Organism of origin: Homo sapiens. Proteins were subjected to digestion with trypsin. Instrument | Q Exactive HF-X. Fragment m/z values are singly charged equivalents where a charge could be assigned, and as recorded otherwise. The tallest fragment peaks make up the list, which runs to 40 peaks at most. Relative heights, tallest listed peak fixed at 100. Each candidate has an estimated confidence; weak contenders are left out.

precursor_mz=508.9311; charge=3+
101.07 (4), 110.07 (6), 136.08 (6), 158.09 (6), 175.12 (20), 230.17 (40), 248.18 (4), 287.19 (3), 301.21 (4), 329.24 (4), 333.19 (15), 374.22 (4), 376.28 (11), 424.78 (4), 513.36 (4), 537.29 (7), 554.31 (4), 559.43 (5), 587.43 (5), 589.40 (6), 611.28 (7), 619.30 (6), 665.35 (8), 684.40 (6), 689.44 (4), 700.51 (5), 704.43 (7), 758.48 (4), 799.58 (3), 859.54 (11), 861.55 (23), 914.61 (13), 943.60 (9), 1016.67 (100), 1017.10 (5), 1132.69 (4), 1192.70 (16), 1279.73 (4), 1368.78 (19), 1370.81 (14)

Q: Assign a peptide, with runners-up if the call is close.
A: (+229.16)-GSYQLQAQMNR [0.99]

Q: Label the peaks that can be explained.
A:
* 175.12 = y1
* 619.30 = y5
* 287.19 = b1
* 374.22 = b2
* 537.29 = b3
* 665.35 = b4
* 158.09 = y1-NH3
* 101.07 = imm(Q)
* 136.08 = imm(Y)
* 230.17 = intact tag